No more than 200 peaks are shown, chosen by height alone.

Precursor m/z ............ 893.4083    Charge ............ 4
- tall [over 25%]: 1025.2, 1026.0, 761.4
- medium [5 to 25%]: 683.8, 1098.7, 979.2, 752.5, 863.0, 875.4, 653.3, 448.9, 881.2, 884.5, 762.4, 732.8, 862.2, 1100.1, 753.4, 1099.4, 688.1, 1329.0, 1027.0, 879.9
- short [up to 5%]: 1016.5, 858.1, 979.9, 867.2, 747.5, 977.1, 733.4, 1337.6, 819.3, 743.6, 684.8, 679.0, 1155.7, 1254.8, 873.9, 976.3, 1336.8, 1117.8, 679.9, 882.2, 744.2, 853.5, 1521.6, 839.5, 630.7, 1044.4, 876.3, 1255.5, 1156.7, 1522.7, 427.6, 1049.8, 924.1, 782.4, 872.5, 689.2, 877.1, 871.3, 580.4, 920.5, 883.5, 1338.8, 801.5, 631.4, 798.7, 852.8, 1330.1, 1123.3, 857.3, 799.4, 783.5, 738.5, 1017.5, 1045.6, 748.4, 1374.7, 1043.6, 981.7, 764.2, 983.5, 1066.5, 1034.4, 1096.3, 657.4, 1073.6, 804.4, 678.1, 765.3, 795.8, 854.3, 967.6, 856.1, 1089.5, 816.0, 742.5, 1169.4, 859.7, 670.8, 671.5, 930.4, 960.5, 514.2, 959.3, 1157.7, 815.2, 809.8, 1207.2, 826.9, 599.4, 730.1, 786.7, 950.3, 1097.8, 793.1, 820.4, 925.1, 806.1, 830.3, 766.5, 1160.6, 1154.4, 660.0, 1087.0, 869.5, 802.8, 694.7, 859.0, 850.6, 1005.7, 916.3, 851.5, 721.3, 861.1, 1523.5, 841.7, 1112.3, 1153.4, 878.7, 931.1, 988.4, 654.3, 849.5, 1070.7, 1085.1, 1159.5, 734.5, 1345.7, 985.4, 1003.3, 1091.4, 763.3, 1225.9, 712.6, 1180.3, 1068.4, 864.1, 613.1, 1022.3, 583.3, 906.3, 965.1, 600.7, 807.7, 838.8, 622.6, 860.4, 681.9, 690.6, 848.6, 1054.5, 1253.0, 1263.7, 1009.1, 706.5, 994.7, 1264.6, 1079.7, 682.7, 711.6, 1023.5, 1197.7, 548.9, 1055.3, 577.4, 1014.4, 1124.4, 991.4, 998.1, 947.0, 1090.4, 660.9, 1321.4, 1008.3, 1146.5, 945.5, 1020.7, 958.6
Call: TTAEHNQVYDTNFPDISNGEEHSSPPIQGQTR at M+1 - 45% or TTAEHNQVYDTNFPDISN(deam)GEEHSSPPIQGQTR - 30%
Measured neutral mass: 3569.604 Da (M+1 peak)
Assigned peaks, taking the likeliest candidate: 448.9 (y8^2); 683.8 (y19^3); 752.5 (b13-H2O^2); 761.4 (b13^2); 782.4 (b7); 799.4 (y7); 881.2 (b8); 882.2 (b8 iso1); 1025.2 (y19^2); 1044.4 (b9); 1045.6 (b9 iso1); 1098.7 (y20^2); 1155.7 (y21^2); 1337.6 (b24^2); 1374.7 (b12); 1521.6 (b13)

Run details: Sample origin: Magallana gigas. The sample: material: gill mitochondria; extract: phosphoprotein-enriched mitochondrial proteins. The digesting enzyme was trypsin. Dissociation method: CID. Fragment m/z values are accurate only to about 0.5.